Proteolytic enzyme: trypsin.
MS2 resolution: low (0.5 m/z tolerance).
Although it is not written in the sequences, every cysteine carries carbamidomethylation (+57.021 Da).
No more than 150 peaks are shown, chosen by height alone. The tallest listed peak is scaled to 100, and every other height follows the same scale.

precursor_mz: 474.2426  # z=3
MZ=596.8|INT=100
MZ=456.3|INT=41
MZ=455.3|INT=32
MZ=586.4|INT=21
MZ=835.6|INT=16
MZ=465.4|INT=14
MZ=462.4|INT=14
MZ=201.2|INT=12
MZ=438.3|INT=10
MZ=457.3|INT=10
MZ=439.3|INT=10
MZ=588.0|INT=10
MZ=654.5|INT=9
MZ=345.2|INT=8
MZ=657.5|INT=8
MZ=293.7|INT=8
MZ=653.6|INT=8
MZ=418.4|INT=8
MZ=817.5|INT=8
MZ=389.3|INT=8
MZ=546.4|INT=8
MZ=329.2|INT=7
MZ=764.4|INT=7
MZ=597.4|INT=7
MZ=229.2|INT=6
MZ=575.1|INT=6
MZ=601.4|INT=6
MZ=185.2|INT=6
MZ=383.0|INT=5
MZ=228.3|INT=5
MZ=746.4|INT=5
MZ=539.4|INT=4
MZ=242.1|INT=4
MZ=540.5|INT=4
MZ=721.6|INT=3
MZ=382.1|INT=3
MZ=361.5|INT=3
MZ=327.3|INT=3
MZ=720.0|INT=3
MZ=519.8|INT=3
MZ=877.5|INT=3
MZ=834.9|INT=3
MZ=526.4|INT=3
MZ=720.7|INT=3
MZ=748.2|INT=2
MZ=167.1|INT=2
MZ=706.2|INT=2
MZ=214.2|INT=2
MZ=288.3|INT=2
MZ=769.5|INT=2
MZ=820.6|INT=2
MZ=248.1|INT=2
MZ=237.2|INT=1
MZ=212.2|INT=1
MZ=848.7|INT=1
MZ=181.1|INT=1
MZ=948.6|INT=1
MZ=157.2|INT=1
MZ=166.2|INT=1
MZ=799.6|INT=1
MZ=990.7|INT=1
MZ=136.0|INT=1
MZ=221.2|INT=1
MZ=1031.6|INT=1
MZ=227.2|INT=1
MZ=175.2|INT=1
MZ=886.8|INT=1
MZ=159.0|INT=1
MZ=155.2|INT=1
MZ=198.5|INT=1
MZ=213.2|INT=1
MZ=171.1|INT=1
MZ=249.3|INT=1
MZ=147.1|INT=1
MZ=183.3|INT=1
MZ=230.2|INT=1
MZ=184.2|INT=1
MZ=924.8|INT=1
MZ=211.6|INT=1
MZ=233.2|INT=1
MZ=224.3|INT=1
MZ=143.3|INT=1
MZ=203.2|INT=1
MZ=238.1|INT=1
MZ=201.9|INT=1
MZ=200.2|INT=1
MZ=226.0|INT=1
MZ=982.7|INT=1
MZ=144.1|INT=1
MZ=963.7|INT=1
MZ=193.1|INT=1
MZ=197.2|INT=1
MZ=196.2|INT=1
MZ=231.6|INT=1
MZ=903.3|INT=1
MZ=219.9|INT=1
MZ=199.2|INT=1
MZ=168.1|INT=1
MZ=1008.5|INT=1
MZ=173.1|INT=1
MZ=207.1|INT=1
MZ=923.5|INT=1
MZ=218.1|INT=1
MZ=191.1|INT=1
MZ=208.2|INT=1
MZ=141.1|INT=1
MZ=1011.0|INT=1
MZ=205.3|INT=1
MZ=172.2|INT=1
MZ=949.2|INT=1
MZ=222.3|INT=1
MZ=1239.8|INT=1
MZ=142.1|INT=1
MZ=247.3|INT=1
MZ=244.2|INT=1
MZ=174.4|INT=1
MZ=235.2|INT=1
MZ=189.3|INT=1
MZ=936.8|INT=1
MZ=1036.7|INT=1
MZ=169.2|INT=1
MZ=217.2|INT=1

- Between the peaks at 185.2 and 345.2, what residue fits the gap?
  The gap comes to 160.0. The residue that fits is cysteine (C) with carbamidomethylation, residue mass 160.0.

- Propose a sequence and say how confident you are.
  DITTLGYAIQCR[Label:13C(6)15N(4)] (99%)

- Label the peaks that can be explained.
  596.8 = y10^2; 456.3 = y3-NH3; 455.3 = y3-H2O; 586.4 = y4; 835.6 = b8; 201.2 = a2; 457.3 = y3-NH3 M+1; 588.0 = y10-H2O^2; 345.2 = y2; 657.5 = y5; 293.7 = y4^2; 653.6 = y11^2; 418.4 = b8^2; 817.5 = b8-H2O; 546.4 = y9^2; 764.4 = b7; 229.2 = b2; 601.4 = b6; 185.2 = y1; 383.0 = b7^2; 746.4 = b7-H2O; 327.3 = y2-H2O; 877.5 = y7; 526.4 = b5-H2O; 167.1 = y1-H2O

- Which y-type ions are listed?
  y1, y2, y4, y5, y7, y9, y10 and y11.

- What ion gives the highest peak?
  The identity of the m/z 596.8 peak is y10^2: the last 10 residues (TTLGYAIQCR), charge 2+.

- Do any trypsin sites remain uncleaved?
  None present.